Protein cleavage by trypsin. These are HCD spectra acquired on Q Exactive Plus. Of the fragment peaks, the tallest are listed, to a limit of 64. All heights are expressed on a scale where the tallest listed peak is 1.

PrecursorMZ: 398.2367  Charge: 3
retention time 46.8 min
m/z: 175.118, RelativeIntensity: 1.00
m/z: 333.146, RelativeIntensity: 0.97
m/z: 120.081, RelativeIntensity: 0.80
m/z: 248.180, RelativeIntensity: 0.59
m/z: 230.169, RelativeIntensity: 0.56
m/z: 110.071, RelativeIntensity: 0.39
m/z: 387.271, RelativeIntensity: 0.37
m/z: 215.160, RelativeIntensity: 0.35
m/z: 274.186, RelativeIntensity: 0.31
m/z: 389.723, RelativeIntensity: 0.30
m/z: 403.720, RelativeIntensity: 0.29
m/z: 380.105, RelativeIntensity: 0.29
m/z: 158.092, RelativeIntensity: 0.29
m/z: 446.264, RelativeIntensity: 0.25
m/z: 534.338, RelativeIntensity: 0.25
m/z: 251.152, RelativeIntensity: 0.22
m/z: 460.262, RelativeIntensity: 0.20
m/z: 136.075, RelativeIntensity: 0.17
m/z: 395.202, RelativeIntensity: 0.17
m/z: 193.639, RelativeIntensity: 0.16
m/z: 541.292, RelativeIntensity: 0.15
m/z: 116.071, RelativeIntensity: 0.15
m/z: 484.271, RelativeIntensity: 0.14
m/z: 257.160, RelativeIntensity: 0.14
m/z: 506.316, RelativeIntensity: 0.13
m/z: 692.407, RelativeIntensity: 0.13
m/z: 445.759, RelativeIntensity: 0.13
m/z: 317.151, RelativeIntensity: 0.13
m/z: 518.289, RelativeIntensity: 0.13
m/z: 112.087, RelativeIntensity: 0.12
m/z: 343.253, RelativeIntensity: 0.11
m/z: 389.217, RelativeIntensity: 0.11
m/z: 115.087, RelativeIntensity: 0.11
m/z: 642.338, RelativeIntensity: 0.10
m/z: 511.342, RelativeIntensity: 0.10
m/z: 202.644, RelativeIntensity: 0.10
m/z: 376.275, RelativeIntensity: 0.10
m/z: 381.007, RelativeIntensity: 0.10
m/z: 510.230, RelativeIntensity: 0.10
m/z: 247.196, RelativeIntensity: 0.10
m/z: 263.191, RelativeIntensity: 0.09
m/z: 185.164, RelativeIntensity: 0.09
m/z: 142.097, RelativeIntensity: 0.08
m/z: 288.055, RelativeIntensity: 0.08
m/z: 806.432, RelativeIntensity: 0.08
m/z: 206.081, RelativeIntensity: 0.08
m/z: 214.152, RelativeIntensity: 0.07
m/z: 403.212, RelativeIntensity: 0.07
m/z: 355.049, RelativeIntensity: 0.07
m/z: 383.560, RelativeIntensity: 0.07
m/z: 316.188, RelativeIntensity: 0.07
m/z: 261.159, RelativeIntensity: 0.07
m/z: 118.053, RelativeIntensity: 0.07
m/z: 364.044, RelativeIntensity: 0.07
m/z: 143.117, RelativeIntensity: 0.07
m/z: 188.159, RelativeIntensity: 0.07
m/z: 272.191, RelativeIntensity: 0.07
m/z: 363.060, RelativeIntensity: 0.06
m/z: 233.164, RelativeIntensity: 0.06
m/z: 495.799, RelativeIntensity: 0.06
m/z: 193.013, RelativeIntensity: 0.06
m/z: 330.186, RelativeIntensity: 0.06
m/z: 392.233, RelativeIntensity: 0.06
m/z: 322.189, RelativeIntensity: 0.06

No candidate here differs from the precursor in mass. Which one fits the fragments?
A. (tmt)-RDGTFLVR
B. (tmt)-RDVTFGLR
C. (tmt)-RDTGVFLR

A, peptide (tmt)-RDGTFLVR. How many b and y ions does each candidate match? 11 for A, 4 for B and 6 for C.

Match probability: 99%
Peak labels: 112.087 is imm(R-NH3), 120.081 is imm(F), 158.092 is y1-NH3+, 175.118 is y1+, 193.639 is b1++, 230.169 is cleaved tag, 233.164 is int FL-CO, 251.152 is b2++, 257.160 is y2-NH3+, 261.159 is int FL, 274.186 is y2+, 330.186 is b4++, 387.271 is y3+, 392.233 is prec-H2O+++, 395.202 is b5-NH3++, 403.720 is b5++, 460.262 is b6++, 484.271 is b2-NH3+, 534.338 is y4+, 541.292 is b3-NH3+, 642.338 is b4-NH3+, 692.407 is y6+, 806.432 is b5+